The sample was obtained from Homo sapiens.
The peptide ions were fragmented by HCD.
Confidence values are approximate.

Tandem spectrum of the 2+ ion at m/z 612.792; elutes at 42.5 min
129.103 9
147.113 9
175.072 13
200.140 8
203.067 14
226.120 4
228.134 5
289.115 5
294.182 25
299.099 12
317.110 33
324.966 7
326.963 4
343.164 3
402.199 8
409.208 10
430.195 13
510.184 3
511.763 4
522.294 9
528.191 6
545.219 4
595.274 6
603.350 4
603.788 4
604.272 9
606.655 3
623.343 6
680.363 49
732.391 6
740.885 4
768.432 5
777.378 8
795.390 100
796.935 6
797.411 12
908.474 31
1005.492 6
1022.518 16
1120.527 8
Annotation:
147.113	y1 +K
294.182	y2 +F
409.208	y3 +D
522.294	y4 +L
623.343	y5 +T
680.363	y6 +G
795.390	y7 +D
908.474	y8 +L
1022.518	y9 +N
511.763	y9++
203.067	b2 +DS
317.110	b3 +N
430.195	b4 +L
545.219	b5 +D
129.103	y1-H2O
777.378	y7-H2O
1005.492	y9-NH3
299.099	b3-H2O
528.191	b5-NH3
175.072	a2
289.115	a3
402.199	a4
603.788	prec-H2O++
200.140	internal NL-CO
228.134	internal NL
343.164	internal NLD
First choice: DSNLDGTLDFK [99%]
Mods: none; Molecular formula: C52H81N13O21; Explained intensity: 83%; Cleavages seen: 9 of 10; From protein: Recoverin (RCVRN, P35243); Measured neutral mass: 1223.569 Da; Residues whose order the peaks leave open: D1-S2